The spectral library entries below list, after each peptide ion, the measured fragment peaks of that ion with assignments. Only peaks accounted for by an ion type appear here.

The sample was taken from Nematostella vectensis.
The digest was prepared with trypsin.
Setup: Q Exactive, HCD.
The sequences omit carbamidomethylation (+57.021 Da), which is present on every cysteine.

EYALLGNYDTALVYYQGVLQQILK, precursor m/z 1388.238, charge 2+
260.198:5.8 y2; 293.113:6.0 b2; 346.139:20.2 b3-H2O; 348.192:7.0 int(YAL); 364.150:50.0 b3;
370.208:6.9 int(LQQ); 373.281:6.2 y3; 459.222:18.1 b4-H2O; 477.235:25.7 b4; 501.339:18.1 y4;
562.323:14.4 a5; 572.311:7.8 b5-H2O; 590.317:13.4 b5; 629.398:14.6 y5; 742.482:38.8 y6;
744.354:14.2 b7-NH3; 898.567:39.8 y8; 906.431:6.7 b8-H2O; 907.422:5.7 b8-NH3; 1026.634:14.7 y9;
1189.695:40.1 y10; 1211.552:6.6 b11; 1352.756:100.0 y11; 1451.833:46.8 y12; 1564.915:34.3 y13;
1635.939:15.7 y14; 1736.997:13.4 y15; 1852.020:23.0 y16; 2015.077:13.8 y17; 2186.144:18.4 y19;
2187.164:30.0 y19 isotope
Match confidence: confident

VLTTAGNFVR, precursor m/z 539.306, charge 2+
86.097:98.1 L/I immonium; 120.081:51.8 F immonium; 175.120:23.6 y1; 185.165:100.0 a2; 213.160:47.4 b2;
480.768:10.0 y9-H2O^2+; 592.320:29.8 y5; 663.357:31.2 y6; 764.404:27.2 y7; 865.451:61.9 y8
Match confidence: confident

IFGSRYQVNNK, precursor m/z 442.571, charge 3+
120.081:100.0 F immonium; 129.102:3.3 y1-H2O; 136.076:3.1 Y immonium; 147.112:4.3 y1; 186.124:32.1 int(VN-CO);
214.118:11.7 int(VN); 228.134:5.9 int(QV); 233.165:62.9 a2; 261.160:7.3 b2; 375.203:3.2 y3;
418.207:6.0 b7-NH3^2+; 426.720:17.0 b7^2+; 476.247:8.4 b8^2+; 524.763:10.4 b9-NH3^2+; 533.275:23.9 b9^2+;
852.431:23.0 b7
Match confidence: probable

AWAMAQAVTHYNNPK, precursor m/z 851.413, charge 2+
129.102:23.8 y1-H2O; 136.076:17.6 Y immonium; 147.113:16.6 y1; 159.092:8.4 W immonium; 212.102:28.9 int(NP);
226.155:8.5 y2-H2O; 230.129:18.4 a2; 244.165:49.1 y2; 258.123:79.0 b2; 329.160:100.0 b3;
358.210:15.1 y3; 460.200:13.5 b4; 472.253:25.7 y4; 531.240:15.9 b5; 635.311:20.9 y5;
687.333:31.9 y12^2+; 722.853:37.4 y13^2+; 772.372:29.2 y6; 873.413:39.8 y7; 972.494:33.9 y8;
1043.532:48.6 y9; 1154.565:29.0 y10-NH3; 1171.588:35.2 y10; 1242.614:46.0 y11; 1373.665:13.1 y12;
1444.695:20.2 y13
Match confidence: confident

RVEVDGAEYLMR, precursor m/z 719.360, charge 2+
112.087:5.2 R-NH3 immonium; 136.076:28.8 Y immonium; 157.108:15.4 y1-H2O; 158.092:5.2 y1-NH3; 175.119:68.2 y1;
289.133:20.0 y2-NH3; 385.218:16.2 b3; 402.215:3.9 y3-NH3; 566.778:3.7 b10^2+; 582.303:31.8 y4;
599.313:78.2 b5; 710.359:4.5 precursor-H2O^2+; 710.848:100.0 precursor-NH3^2+; 839.405:69.2 y7; 856.414:32.2 b8;
954.433:6.8 y8; 1019.475:16.1 b9; 1053.506:16.6 y9; 1132.554:17.8 b10; 1235.608:7.6 a11;
1263.600:6.5 b11; 1264.595:7.5 y11-NH3; 1281.611:17.2 y11
Match confidence: confident

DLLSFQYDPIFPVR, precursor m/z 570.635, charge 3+
120.081:89.5 F immonium; 136.076:43.6 Y immonium; 175.119:9.9 y1; 197.128:5.4 int(PV); 201.123:100.0 a2;
229.118:58.8 b2; 276.134:9.3 int(FQ); 279.098:6.2 int(YD); 326.170:5.3 int(DPI); 354.212:8.1 y3-NH3;
364.725:6.8 y6^2+; 371.240:42.3 y3; 518.308:62.2 y4; 631.392:8.8 y5; 728.446:84.0 y6
Match confidence: confident